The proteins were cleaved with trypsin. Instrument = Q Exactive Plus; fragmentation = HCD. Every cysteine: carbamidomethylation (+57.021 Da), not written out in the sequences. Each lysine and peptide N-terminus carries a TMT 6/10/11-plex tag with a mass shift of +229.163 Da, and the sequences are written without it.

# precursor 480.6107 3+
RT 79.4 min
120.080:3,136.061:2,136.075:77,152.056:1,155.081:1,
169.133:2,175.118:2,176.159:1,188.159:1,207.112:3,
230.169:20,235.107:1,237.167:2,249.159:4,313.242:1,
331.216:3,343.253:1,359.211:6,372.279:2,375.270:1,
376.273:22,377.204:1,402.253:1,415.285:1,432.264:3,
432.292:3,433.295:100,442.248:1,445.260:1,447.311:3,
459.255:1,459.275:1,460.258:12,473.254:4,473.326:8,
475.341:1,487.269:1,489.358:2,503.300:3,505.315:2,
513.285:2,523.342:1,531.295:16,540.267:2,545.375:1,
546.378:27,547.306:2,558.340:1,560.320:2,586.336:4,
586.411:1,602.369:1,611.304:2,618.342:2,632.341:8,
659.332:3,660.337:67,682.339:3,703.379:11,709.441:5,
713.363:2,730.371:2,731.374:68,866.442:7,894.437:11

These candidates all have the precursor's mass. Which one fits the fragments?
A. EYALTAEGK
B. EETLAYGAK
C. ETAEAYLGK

Chosen: C (ETAEAYLGK). b and y ions with a match: 3 for A, 3 for B and 10 for C.

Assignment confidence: 0.99
Ion assignments:
- 136.075: Y immonium
- 207.112: AY-CO internal
- 230.169: whole tag
- 235.107: AY internal
- 331.216: a1
- 359.211: b1
- 376.273: y1
- 415.285: y2-H2O
- 432.264: a2
- 433.295: y2
- 442.248: b2-H2O
- 460.258: b2
- 503.300: a3
- 513.285: b3-H2O
- 531.295: b3
- 546.378: y3
- 632.341: a4
- 660.337: b4
- 703.379: a5
- 709.441: y4
- 713.363: b5-H2O
- 731.374: b5
- 866.442: a6
- 894.437: b6